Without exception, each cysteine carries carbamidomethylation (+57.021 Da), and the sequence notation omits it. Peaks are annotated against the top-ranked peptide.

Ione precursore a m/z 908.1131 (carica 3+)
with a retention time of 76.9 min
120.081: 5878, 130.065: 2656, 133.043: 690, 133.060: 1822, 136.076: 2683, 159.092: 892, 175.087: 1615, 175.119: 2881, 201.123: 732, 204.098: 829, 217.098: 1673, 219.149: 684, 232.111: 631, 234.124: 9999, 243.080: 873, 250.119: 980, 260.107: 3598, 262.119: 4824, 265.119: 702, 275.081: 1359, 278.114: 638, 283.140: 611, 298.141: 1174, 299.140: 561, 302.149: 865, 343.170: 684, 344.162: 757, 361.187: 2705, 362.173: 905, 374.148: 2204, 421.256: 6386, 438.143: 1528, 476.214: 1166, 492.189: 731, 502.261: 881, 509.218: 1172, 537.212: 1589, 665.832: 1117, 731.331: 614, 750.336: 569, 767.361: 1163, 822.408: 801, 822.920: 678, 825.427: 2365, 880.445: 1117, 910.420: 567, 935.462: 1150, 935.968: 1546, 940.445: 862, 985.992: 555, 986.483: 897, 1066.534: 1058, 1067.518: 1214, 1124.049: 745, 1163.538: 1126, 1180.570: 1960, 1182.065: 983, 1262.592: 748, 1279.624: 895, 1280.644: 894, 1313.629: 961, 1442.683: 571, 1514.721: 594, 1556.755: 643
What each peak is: imm F at 120.081, imm Y at 136.076, y1 at 175.119, a2 at 234.124, b2 at 262.119, internal YT at 265.119, internal PEA at 298.141, b3-H2O at 343.170, b3-NH3 at 344.162, b3 at 361.187, internal FVD at 362.173, y3 at 421.256, b4 at 476.214, y11++ at 665.832, y14++ at 822.408, y7 at 825.427, y16++ at 935.462, y16++ isotope at 935.968, y8 at 940.445, y17++ at 985.992, y18++ at 1067.518, y19++ at 1124.049, y11-NH3 at 1313.629, y12-NH3 at 1442.683
Possible identities: {"NFVDLYTPEALEPHRDFAADFVR": 0.99}
Modified residues: none
Share of listed intensity explained: 54%
Backbone bonds with an ion: 12 of 22
Protein: Ice nucleation protein (PROFUN_00189, A0A2P6P0Y4)
Position in protein: 685-707
Precursor neutral mass: 2721.317 Da
Order not shown by the fragments: N1-F2, P8-E9, A10-E12, P13-R15, F17-D20, F21-V22

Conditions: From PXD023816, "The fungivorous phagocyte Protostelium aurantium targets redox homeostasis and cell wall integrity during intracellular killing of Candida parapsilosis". The study's record names Lodderomyces parapsilosis and Planoprotostelium fungivorum. The sample: material: amoeba trophozoite cytoplasmic granules; medium: 2 mM phosphate buffer with Candida parapsilosis as food; extract: 2% acetic acid extract of membrane pellet, 10 kDa concentrated. Proteins were digested with trypsin. MS used: Q Exactive HF.